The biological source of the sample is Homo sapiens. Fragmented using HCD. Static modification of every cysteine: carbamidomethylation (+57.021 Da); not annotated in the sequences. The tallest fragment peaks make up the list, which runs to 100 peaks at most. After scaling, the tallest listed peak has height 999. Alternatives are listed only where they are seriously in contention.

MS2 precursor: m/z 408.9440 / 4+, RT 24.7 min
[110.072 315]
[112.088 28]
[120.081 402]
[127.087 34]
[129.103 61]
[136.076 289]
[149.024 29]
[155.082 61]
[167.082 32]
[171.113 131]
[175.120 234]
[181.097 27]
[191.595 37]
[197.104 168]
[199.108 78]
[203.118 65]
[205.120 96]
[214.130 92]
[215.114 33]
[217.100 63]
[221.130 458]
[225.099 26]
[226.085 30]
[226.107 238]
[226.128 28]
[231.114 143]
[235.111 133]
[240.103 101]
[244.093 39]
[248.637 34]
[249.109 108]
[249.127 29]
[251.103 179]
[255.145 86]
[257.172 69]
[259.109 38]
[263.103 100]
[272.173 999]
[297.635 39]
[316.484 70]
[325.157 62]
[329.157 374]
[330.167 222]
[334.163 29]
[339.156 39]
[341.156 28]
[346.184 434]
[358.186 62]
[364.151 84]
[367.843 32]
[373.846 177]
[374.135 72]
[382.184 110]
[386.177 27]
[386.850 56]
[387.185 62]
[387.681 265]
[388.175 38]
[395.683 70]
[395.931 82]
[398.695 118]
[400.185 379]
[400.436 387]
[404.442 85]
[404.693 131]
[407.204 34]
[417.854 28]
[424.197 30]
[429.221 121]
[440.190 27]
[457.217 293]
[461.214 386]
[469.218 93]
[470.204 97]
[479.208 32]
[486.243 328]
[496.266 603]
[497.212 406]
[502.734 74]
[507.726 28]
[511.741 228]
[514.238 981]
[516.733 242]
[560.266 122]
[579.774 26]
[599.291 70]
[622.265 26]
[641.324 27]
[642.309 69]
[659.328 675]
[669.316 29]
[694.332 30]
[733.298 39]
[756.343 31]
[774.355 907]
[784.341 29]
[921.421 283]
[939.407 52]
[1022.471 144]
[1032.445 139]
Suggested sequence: GRDQGPTFDYSHPR
Estimated probability: 0.99
Mods: none
Formula: C70H101N23O23
Monoisotopic mass: 1631.7441 Da
Precursor mass error: +1.7 ppm
Intensity explained: 70%
From protein: Beta-1,4-galactosyltransferase 3 (B4GALT3, O60512)
Residues: 39-52
Taxon: Homo sapiens
Observed mass: 1631.747 Da
Order not fixed by the main ion series: G1-R2
Peak annotations: 110.072 is immonium H, 112.088 is immonium R-NH3, 120.081 is immonium F, 127.087 is int. GP-CO, 136.076 is immonium Y, 155.082 is int. GP, 171.113 is int. PT-CO, 175.120 is y1, 181.097 is int. PT-H2O, 197.104 is b2-NH3, 199.108 is int. PT, 205.120 is y3^2+, 214.130 is b2, 225.099 is int. SH, 235.111 is int. FD-CO, 244.093 is int. DQ, 248.637 is y4^2+, 249.109 is b5-NH3^2+, 251.103 is int. YS, 255.145 is y2-NH3, 263.103 is int. FD, 272.173 is y2, 297.635 is b6-NH3^2+, 329.157 is b3, 330.167 is y5^2+, 364.151 is int. TFD, 373.846 is y9^3+, 387.681 is y6^2+, 404.442 is prec-H2O^4+, 404.693 is prec-H2O^4+ 13C, 429.221 is a4, 440.190 is b4-NH3, 457.217 is b4, 461.214 is y7^2+, 479.208 is b9-NH3^2+, 486.243 is a5, 496.266 is y4, 497.212 is b5-NH3, 502.734 is y8-H2O^2+, 511.741 is y8^2+, 514.238 is b5, 560.266 is y9^2+, 579.774 is y10-H2O^2+, 659.328 is y5, 694.332 is b7-H2O, 756.343 is y6-H2O, 774.355 is y6, 921.421 is y7, 1022.471 is y8